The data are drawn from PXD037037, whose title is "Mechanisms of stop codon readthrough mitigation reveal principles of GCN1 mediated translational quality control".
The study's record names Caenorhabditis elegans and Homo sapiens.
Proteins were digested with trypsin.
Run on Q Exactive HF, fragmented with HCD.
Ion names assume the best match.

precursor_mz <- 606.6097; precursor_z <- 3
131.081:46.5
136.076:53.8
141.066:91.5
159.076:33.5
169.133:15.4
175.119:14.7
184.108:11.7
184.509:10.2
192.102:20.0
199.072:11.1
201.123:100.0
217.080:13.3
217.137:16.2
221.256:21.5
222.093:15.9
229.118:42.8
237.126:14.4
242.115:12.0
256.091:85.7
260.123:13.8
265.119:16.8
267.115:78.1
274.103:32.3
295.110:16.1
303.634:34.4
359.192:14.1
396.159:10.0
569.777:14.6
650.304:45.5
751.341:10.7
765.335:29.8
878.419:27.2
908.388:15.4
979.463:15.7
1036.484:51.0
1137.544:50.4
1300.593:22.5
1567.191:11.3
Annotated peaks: a2 = 131.081 | immonium Y = 136.076 | b2-H2O = 141.066 | b2 = 159.076 | int TD-H2O = 199.072 | int DI-CO = 201.123 | int TD = 217.080 | int DI = 229.118 | y3-NH3++ = 237.126 | int TGT-H2O = 242.115 | b3-H2O = 256.091 | int TGT = 260.123 | int YT = 265.119 | int MY-CO = 267.115 | b3 = 274.103 | int MY = 295.110 | int MYT = 396.159 | y4 = 650.304 | y5 = 765.335 | y6 = 878.419 | y7 = 979.463 | y8 = 1036.484 | y9 = 1137.544 | y10 = 1300.593
Plausible peptides: {"GTDIMYTGTLDC(cam)WR(cit)K": "likely"}